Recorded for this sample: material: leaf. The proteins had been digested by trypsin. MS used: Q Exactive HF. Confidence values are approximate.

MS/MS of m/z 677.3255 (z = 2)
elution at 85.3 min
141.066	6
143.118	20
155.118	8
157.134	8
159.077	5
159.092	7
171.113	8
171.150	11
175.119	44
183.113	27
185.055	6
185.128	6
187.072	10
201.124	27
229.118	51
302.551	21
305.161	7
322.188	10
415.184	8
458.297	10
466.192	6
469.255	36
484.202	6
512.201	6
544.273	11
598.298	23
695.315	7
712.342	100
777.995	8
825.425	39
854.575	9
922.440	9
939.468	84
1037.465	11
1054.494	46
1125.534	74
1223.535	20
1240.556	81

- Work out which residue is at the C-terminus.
  The residue is arginine (R).

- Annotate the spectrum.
  175.119 y(1) | 322.188 y(2) | 469.255 y(3) | 598.298 y(4) | 712.342 y(5) | 825.425 y(6) | 939.468 y(7) | 1054.494 y(8) | 1125.534 y(9) | 1240.556 y(10) | 229.118 b(2) | 415.184 b(4) | 305.161 y(2)-NH3 | 695.315 y(5)-NH3 | 922.440 y(7)-NH3 | 1037.465 y(8)-NH3 | 1223.535 y(10)-NH3 | 512.201 b(5)-NH3 | 201.124 a(2) | 159.077 DA-CO internal | 187.072 DA internal

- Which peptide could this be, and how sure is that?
  IDADNLNEFFR
Posterior probability: 99%

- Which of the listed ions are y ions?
  y1, y2, y3, y4, y5, y6, y7, y8, y9 and y10.